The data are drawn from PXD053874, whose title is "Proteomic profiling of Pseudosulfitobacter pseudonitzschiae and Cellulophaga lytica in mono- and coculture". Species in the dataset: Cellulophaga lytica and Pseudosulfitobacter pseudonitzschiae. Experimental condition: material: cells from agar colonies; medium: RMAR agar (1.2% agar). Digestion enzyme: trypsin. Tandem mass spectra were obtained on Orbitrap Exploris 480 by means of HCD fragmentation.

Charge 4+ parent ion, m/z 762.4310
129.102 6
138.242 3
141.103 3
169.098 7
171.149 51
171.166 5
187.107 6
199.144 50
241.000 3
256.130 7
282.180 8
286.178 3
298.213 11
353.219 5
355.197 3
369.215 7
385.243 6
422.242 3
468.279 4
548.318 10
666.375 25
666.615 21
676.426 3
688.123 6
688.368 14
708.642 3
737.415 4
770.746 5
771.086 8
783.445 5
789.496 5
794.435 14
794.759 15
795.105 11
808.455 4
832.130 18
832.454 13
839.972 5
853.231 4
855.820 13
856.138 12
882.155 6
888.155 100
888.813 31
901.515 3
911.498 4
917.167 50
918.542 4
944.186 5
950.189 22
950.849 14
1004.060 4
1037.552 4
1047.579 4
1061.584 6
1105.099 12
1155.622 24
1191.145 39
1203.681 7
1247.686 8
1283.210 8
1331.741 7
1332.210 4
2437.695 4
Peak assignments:
y4+: 548.318
y5+: 676.426
y6+: 789.496
y7+: 918.542
y8+: 1047.579
y10+: 1203.681
y11++: 666.375
y13++: 783.445
y14++: 839.972
y17++: 1004.060
y18++: 1061.584
y19++: 1105.099
y20++: 1155.622
y20+++: 770.746
y21++: 1191.145
y21+++: 794.435
y22++: 1247.686
y22+++: 832.130
y23++: 1283.210
y24++: 1331.741
y24+++: 888.155
y25+++: 917.167
y25++++: 688.123
y26+++: 950.189
b2+: 199.144
b3+: 298.213
b4+: 385.243
y7-NH3+: 901.515
a2+: 171.149
PA-CO internal: 141.103
PA internal: 169.098
VS internal: 187.107
SPA internal: 256.130
PAI internal: 282.180
VVS internal: 286.178
PAIA internal: 353.219
VSPA internal: 355.197
SPAI internal: 369.215
EIKP internal: 468.279
y25++++ 13C: 688.368
y20+++ 13C: 771.086
Match: VVVSPAIATSDAEKIFSKGVEEIKPYLR [secure, 99%]
Formula: C139H228N34O42; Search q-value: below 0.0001; Source protein: Peroxidase (Celly_1157, F0RFN7); Protein positions: 178-205